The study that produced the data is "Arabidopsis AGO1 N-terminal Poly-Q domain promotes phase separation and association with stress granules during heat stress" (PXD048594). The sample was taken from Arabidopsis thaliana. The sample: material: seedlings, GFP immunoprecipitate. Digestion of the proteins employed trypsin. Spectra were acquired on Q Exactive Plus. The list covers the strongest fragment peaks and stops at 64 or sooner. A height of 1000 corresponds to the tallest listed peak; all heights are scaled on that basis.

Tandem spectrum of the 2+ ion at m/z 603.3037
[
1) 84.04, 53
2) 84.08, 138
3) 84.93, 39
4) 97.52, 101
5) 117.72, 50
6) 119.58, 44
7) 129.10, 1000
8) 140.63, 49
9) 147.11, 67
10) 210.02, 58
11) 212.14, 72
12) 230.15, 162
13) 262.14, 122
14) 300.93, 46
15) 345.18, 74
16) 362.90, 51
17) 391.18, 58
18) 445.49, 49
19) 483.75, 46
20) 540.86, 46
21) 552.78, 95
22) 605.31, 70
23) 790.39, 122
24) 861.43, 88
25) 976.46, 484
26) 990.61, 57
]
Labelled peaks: 147.11 y(1); 262.14 y(2); 391.18 y(3); 605.31 y(5); 790.39 y(7); 861.43 y(8); 976.46 y(9); 552.78 y(10)(2+); 230.15 b(2); 345.18 b(3); 129.10 y(1)-18; 212.14 b(2)-18; 84.04 imm. E-18; 84.08 imm. K-17
ID: TKDAGQTIEDK (99%)
Molecular formula: C49H84N14O21 | Mass error: -0.6 ppm | Matched intensity: 80% | Backbone bonds with an ion: 8 of 10 | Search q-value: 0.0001 | Source protein: Oleosin 5 (At3g01570, Q9SS98) | Protein positions: 143-153 | Protein's organism: Arabidopsis thaliana | Precursor neutral mass: 1204.593 Da | Order not shown by the fragments: G5-Q6, T7-I8